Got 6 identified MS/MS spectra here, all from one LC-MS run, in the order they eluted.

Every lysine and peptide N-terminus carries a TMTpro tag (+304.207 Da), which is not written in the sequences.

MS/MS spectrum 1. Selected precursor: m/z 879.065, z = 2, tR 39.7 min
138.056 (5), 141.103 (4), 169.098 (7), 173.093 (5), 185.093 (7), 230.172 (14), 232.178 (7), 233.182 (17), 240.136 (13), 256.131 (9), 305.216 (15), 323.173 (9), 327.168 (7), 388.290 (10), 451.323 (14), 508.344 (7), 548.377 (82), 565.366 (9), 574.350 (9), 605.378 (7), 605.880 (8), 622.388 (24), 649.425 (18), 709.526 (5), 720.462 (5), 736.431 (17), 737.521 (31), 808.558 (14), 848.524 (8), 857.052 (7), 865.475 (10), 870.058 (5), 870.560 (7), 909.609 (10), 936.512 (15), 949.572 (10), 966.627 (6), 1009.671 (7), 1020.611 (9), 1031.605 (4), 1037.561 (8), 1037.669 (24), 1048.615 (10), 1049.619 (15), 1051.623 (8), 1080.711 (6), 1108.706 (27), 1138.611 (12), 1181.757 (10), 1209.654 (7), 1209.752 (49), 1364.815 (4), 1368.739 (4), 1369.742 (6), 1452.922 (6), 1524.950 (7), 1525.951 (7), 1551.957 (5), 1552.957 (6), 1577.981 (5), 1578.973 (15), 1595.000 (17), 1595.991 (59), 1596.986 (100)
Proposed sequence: KATGAATPK, very high
Precursor neutral mass: 1756.115 Da
Peak labels: 451.323 -> y1+ +K, 548.377 -> y2+ +P, 649.425 -> y3+ +T, 720.462 -> y4+ +A, 848.524 -> y6+ +GA, 949.572 -> y7+ +T, 1020.611 -> y8+ +A, 737.521 -> b1+ +K, 808.558 -> b2+ +A, 909.609 -> b3+ +T, 966.627 -> b4+ +G, 1037.669 -> b5+ +A, 1108.706 -> b6+ +A, 1209.752 -> b7+ +T, 605.378 -> b7++, 709.526 -> a1+, 1009.671 -> a5+, 1080.711 -> a6+, 1181.757 -> a7+, 870.058 -> p-H2O++, 305.216 -> whole tag, 605.880 -> b7++ isotope, 870.560 -> p-H2O++ isotope

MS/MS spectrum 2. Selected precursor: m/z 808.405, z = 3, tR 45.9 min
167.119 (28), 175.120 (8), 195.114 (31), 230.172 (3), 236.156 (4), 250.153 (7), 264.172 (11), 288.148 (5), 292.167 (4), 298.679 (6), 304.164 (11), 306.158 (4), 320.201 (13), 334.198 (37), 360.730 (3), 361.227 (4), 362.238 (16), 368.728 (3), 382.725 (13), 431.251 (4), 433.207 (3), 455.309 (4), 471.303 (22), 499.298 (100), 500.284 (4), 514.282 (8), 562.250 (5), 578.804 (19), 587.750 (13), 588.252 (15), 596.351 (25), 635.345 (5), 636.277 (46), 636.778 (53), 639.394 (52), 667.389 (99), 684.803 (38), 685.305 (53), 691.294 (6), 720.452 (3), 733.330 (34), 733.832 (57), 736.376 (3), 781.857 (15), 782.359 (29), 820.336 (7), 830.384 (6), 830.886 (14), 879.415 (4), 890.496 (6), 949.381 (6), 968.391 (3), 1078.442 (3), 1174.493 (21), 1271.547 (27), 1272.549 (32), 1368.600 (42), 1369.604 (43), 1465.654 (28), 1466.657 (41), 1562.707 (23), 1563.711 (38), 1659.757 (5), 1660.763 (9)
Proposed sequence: GHPAPPPPPPPQEEEEEER, very high
Taxon: Mus musculus
Precursor neutral mass: 2422.193 Da
Peak labels: 175.120 -> y1+ +R, 304.164 -> y2+ +E, 433.207 -> y3+ +E, 562.250 -> y4+ +E, 691.294 -> y5+ +E, 820.336 -> y6+ +E, 949.381 -> y7+ +E, 1174.493 -> y9+ +PQ, 587.750 -> y9++, 1271.547 -> y10+ +P, 636.277 -> y10++, 1368.600 -> y11+ +P, 684.803 -> y11++, 1465.654 -> y12+ +P, 733.330 -> y12++, 1562.707 -> y13+ +P, 781.857 -> y13++, 1659.757 -> y14+ +P, 830.384 -> y14++, 362.238 -> b1+ +G, 499.298 -> b2+ +H, 250.153 -> b2++, 596.351 -> b3+ +P, 298.679 -> b3++, 667.389 -> b4+ +A, 334.198 -> b4++, 382.725 -> b5++ +P, 431.251 -> b6++ +P, 471.303 -> a2+, 639.394 -> a4+, 167.119 -> internal PP-CO, 195.114 -> internal PP, 292.167 -> internal PPP, 306.158 -> internal HPA, 588.252 -> y9++ isotope, 636.778 -> y10++ isotope, 685.305 -> y11++ isotope, 733.832 -> y12++ isotope, 1272.549 -> y10+ isotope, 1369.604 -> y11+ isotope, 1466.657 -> y12+ isotope, 1563.711 -> y13+ isotope, 1660.763 -> y14+ isotope

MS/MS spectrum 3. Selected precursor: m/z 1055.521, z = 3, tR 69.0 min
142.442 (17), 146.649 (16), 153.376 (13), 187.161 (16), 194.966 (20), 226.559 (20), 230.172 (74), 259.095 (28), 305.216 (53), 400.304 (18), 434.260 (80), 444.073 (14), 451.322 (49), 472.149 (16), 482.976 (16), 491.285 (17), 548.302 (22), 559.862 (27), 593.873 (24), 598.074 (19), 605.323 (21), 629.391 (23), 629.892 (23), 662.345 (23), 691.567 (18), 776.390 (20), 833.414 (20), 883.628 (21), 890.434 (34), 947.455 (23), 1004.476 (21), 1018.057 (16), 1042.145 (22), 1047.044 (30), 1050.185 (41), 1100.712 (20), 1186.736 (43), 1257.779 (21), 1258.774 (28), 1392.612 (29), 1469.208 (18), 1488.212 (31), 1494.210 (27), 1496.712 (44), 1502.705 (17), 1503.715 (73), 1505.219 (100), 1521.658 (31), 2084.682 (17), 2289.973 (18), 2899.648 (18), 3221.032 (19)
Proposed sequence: EGGGGGGGGGGEEEEEEEASSEKK, very high
Taxon: Mus musculus
Precursor neutral mass: 3163.541 Da
Peak labels: 451.322 -> y1+ +K, 883.628 -> y2+ +K, 1186.736 -> y5+ +SSE, 593.873 -> y5++, 1257.779 -> y6+ +A, 629.391 -> y6++, 434.260 -> b1+ +E, 491.285 -> b2+ +G, 548.302 -> b3+ +G, 605.323 -> b4+ +G, 662.345 -> b5+ +G, 776.390 -> b7+ +GG, 833.414 -> b8+ +G, 890.434 -> b9+ +G, 947.455 -> b10+ +G, 1004.476 -> b11+ +G, 305.216 -> whole tag, 629.892 -> y6++ isotope, 1258.774 -> y6+ isotope

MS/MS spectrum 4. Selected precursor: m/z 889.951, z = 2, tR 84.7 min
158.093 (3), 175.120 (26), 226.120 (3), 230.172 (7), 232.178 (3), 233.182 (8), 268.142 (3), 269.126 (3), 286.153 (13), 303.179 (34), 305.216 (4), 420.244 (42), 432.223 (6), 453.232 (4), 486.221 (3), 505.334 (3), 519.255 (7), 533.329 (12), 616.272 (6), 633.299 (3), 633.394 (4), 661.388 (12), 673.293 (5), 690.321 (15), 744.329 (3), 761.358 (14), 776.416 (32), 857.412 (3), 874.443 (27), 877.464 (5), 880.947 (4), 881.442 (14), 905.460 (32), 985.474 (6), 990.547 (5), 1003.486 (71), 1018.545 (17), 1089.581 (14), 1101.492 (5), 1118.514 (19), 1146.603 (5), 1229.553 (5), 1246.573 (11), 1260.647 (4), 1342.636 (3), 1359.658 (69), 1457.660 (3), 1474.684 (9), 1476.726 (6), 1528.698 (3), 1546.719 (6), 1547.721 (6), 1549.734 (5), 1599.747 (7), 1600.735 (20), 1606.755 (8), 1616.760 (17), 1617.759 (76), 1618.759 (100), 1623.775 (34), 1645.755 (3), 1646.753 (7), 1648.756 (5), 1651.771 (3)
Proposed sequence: DLQDELAGNSEQR, very high
Taxon: Mus musculus
Precursor neutral mass: 1777.887 Da
Peak labels: 175.120 -> y1+ +R, 303.179 -> y2+ +Q, 432.223 -> y3+ +E, 519.255 -> y4+ +S, 633.299 -> y5+ +N, 690.321 -> y6+ +G, 761.358 -> y7+ +A, 874.443 -> y8+ +L, 1003.486 -> y9+ +E, 1118.514 -> y10+ +D, 1246.573 -> y11+ +Q, 1359.658 -> y12+ +L, 420.244 -> b1+ +D, 533.329 -> b2+ +L, 661.388 -> b3+ +Q, 776.416 -> b4+ +D, 905.460 -> b5+ +E, 1018.545 -> b6+ +L, 1089.581 -> b7+ +A, 1146.603 -> b8+ +G, 1260.647 -> b9+ +N, 1476.726 -> b11+ +SE, 158.093 -> y1-NH3+, 286.153 -> y2-NH3+, 616.272 -> y5-NH3+, 673.293 -> y6-NH3+, 744.329 -> y7-NH3+, 857.412 -> y8-NH3+, 985.474 -> y9-H2O+, 1101.492 -> y10-NH3+, 1229.553 -> y11-NH3+, 1342.636 -> y12-NH3+, 505.334 -> a2+, 633.394 -> a3+, 877.464 -> a5+, 990.547 -> a6+, 880.947 -> p-H2O++, 881.442 -> p-NH3++, 486.221 -> internal LQDE, 305.216 -> whole tag

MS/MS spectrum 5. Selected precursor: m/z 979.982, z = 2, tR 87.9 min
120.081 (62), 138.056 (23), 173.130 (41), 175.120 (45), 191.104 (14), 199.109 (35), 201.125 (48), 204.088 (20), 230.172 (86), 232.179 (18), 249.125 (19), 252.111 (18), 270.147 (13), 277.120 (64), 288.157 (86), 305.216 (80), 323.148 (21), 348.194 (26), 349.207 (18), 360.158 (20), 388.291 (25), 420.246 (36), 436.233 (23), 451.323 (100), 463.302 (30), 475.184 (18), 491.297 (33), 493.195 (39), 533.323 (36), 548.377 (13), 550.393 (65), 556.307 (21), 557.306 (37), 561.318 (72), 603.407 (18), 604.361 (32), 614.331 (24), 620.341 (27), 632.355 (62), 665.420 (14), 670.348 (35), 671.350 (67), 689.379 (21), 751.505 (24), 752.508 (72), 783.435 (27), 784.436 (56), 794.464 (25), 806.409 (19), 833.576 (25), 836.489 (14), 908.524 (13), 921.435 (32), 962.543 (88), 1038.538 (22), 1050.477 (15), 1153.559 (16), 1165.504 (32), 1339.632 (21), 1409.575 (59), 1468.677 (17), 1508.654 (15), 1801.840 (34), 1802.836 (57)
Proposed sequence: WEGEDEDEDVK, very high
Precursor neutral mass: 1957.949 Da
Peak labels: 451.323 -> y1+ +K, 550.393 -> y2+ +V, 665.420 -> y3+ +D, 794.464 -> y4+ +E, 1038.538 -> y6+ +ED, 1153.559 -> y7+ +D, 1339.632 -> y9+ +GE, 1468.677 -> y10+ +E, 491.297 -> b1+ +W, 620.341 -> b2+ +E, 806.409 -> b4+ +GE, 921.435 -> b5+ +D, 1050.477 -> b6+ +E, 1165.504 -> b7+ +D, 1409.575 -> b9+ +ED, 1508.654 -> b10+ +V, 463.302 -> a1+, 305.216 -> whole tag

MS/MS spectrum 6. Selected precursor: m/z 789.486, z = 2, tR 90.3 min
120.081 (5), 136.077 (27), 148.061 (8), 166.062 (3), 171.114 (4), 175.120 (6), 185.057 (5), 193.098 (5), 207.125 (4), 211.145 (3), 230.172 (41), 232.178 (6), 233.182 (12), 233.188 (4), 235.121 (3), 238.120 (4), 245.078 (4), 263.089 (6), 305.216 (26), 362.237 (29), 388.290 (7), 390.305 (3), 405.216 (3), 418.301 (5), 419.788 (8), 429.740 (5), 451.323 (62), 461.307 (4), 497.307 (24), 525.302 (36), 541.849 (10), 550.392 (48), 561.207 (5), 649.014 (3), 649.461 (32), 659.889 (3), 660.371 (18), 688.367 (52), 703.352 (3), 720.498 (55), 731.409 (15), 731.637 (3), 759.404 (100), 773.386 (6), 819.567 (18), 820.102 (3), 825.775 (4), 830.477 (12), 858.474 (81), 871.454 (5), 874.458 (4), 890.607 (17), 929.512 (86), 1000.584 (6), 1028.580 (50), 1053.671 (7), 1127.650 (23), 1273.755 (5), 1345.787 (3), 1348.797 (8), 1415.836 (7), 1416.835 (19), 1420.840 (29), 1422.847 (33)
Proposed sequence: GYYAVAVVK, very high
Precursor neutral mass: 1576.957 Da
Peak labels: 451.323 -> y1+ +K, 550.392 -> y2+ +V, 649.461 -> y3+ +V, 720.498 -> y4+ +A, 819.567 -> y5+ +V, 890.607 -> y6+ +A, 1053.671 -> y7+ +Y, 362.237 -> b1+ +G, 525.302 -> b2+ +Y, 688.367 -> b3+ +Y, 759.404 -> b4+ +A, 858.474 -> b5+ +V, 929.512 -> b6+ +A, 1028.580 -> b7+ +V, 1127.650 -> b8+ +V, 497.307 -> a2+, 660.371 -> a3+, 731.409 -> a4+, 830.477 -> a5+, 1000.584 -> a7+, 171.114 -> internal AV, 405.216 -> internal YAVA, 136.077 -> Imm-Y, 305.216 -> whole tag

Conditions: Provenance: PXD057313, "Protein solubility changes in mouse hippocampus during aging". Origin (species): Mus musculus. The study examines how protein solubility changes in the mouse hippocampus during aging, profiling soluble and insoluble protein fractions. Samples from different ages and fractions were labelled with 18-plex TMT, pooled, and fractionated by basic pH reverse phase chromatography, so each run holds all conditions. Conditions of this sample: run type: fraction series; material: hippocampus; fraction: 15. Digestion was done with trypsin. Fragmentation: HCD; instrument: Orbitrap Exploris 480.